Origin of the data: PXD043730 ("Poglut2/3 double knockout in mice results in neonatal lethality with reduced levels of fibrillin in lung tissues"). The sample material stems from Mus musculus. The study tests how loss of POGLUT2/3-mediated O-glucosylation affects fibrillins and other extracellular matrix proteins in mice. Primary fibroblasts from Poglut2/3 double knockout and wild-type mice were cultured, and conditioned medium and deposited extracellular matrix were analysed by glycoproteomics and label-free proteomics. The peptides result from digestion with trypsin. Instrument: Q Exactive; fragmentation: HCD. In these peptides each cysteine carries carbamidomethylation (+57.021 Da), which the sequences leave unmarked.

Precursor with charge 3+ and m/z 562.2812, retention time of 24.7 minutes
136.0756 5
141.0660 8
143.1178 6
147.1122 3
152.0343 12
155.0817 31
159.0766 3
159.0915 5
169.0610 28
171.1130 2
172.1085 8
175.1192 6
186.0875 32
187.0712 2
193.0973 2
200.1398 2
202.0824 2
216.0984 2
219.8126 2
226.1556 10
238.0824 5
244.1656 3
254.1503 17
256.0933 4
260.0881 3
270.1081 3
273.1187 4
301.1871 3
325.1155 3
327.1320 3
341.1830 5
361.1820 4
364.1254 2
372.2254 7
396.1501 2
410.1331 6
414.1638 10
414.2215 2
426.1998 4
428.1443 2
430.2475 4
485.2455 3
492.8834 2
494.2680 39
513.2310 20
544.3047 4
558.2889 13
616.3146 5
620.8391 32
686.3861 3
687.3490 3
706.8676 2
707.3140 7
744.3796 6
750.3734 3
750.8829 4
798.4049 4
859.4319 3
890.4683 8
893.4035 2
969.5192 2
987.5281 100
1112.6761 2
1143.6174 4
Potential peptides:
1. GQSGDPGVPGFKGEAGPK, probability 99%
Monoisotopic mass: 1683.8216 Da | Precursor error: +0.1 ppm | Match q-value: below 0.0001 | Order not fixed by the main ion series: G1-Q2, G4-D5, G7-V8, G10-F11, G13-E14
Ions assigned:
147.1122 → y1
155.0817 → internal-PG
159.0766 → internal-GE-28
169.0610 → b2-17
186.0875 → b2
187.0712 → internal-GE
216.0984 → internal-QS
226.1556 → y2-18
244.1656 → y2
254.1503 → internal-PGV
256.0933 → b3-17
260.0881 → internal-SGD
270.1081 → internal-GDP
273.1187 → b3
301.1871 → y3
327.1320 → internal-GDPG
372.2254 → y4
428.1443 → b5-17
430.2475 → internal-PGFK
494.2680 → y10^2
558.2889 → y6
620.8391 → y13^2
686.3861 → y7
706.8676 → y15^2
750.3734 → y16^2
890.4683 → y9
969.5192 → y10-18
987.5281 → y10
1143.6174 → y12